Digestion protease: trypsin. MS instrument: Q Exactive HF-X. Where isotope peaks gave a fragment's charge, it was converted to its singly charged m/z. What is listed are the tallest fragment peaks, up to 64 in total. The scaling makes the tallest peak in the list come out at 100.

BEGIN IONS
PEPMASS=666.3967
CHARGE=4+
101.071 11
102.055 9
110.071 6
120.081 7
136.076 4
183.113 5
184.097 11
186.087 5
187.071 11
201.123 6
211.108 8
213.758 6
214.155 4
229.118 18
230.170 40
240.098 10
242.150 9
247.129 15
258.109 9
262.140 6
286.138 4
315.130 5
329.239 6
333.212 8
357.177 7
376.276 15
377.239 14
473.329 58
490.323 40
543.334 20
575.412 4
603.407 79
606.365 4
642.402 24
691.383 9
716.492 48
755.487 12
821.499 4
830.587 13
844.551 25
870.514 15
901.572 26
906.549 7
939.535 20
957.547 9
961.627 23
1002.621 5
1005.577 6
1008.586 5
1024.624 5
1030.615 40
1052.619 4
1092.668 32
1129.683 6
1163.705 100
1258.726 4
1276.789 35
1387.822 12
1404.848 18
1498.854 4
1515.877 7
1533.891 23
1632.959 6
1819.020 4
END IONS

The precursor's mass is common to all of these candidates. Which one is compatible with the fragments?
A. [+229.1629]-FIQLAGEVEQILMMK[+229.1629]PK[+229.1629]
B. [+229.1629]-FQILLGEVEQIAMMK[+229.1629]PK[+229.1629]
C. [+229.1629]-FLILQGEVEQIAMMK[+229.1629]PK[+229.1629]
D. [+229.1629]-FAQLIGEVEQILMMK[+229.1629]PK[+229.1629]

Candidate C. Matched b and y fragment ions: 7 for A, 17 for B, 20 for C and 6 for D.

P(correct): 99%
Fragment matches: y6 (1163.705) | b3 (603.407) | y2 (473.329) | b4 (716.492) | whole tag (230.170) | b7 (1030.615) | b2 (490.323) | y7 (1276.789) | y5 (1092.668) | b6 (901.572) | b5 (844.551) | y4 (961.627) | y9 (1533.891) | int(EV) (229.118) | y8 (1404.848) | y1 (376.276) | b1 (377.239) | y3 (830.587) | y8-NH3 (1387.822) | immonium Q (101.071) | int(GE) (187.071) | int(EQ-H2O) (240.098) | int(LQ) (242.150) | int(AMMK[+229.1629]) (691.383) | immonium E (102.055) | int(EQ) (258.109) | int(EV-H2O) (211.108) | immonium F (120.081) | int(VEQ) (357.177) | y9-H2O (1515.877) | int(EV-CO) (201.123) | b8 (1129.683) | y10 (1632.959) | a7 (1002.621) | int(QGE) (315.130) | int(QG) (186.087) | a3 (575.412) | int(LQ-CO) (214.155) | b9 (1258.726) | int(GEV) (286.138) | y12 (1819.020)